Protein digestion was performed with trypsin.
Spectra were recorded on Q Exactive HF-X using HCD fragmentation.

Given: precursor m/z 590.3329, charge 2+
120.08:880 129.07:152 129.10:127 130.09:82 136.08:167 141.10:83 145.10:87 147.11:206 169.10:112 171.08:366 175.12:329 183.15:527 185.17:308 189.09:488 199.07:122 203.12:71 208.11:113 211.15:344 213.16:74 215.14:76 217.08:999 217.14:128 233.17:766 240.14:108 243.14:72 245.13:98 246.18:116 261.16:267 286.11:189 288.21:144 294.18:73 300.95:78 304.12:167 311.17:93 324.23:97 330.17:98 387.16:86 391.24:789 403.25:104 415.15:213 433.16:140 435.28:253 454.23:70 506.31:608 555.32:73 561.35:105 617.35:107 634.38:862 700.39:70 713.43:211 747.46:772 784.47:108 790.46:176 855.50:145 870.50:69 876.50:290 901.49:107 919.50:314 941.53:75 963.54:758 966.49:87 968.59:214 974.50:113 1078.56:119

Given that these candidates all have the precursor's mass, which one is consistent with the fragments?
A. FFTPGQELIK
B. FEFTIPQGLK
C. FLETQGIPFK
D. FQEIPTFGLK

Answer C: FLETQGIPFK.

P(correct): 99%
Fragment annotation: 120.08 is F immonium; 129.10 is y1-H2O; 130.09 is y1-NH3; 147.11 is y1; 233.17 is a2; 261.16 is b2; 294.18 is y2; 391.24 is y3; 561.35 is y5; 790.46 is y7; 901.49 is y8-H2O; 919.50 is y8
Another precursor seems to contribute: TDSELQAFIR, charge 2, m/z 590.31; its peaks: 175.12 is y1; 217.08 is b2; 288.21 is y2; 304.12 is b3; 433.16 is b4; 435.28 is y3; 506.31 is y4; 634.38 is y5; 747.46 is y6; 876.50 is y7; 963.54 is y8; 1078.56 is y9